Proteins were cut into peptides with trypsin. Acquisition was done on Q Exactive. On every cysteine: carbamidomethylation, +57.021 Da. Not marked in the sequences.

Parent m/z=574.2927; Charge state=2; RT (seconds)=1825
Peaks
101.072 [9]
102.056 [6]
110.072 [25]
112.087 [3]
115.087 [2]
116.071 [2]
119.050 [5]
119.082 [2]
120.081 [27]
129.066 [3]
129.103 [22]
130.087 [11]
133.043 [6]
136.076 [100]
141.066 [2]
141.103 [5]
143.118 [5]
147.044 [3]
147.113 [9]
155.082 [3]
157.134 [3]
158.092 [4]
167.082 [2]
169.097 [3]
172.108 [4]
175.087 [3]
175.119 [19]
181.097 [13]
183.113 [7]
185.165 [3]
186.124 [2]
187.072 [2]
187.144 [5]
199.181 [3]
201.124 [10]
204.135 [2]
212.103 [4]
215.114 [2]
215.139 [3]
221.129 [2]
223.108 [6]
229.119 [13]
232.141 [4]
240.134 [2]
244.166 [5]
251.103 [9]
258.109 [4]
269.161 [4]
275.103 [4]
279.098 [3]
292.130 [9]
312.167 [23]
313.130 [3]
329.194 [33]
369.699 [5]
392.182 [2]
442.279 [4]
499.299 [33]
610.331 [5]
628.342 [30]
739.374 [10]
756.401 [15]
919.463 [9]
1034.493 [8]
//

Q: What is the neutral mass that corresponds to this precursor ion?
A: With 1.00728 as the proton mass, (m/z − 1.00728) × 2 = 1146.571 Da.

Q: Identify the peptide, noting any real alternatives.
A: LDYQEGLPGR
Probability correct: 99%
Competing matches: none in contention

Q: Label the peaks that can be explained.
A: imm Q = 101.072 | imm E = 102.056 | imm R-NH3 = 112.087 | imm Y = 136.076 | int. PG = 155.082 | y1-NH3 = 158.092 | y1 = 175.119 | int. EG = 187.072 | a2 = 201.124 | y2-NH3 = 215.114 | b2 = 229.119 | y2 = 232.141 | int. DY-CO = 251.103 | int. QE = 258.109 | int. DY = 279.098 | int. YQ = 292.130 | y3-NH3 = 312.167 | y3 = 329.194 | y7-H2O 2+ = 369.699 | b3 = 392.182 | y4 = 442.279 | y5 = 499.299 | y6-H2O = 610.331 | y6 = 628.342 | y7-NH3 = 739.374 | y7 = 756.401 | y8 = 919.463 | y9 = 1034.493

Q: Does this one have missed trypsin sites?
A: No, none.

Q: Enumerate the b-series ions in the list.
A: b2 and b3.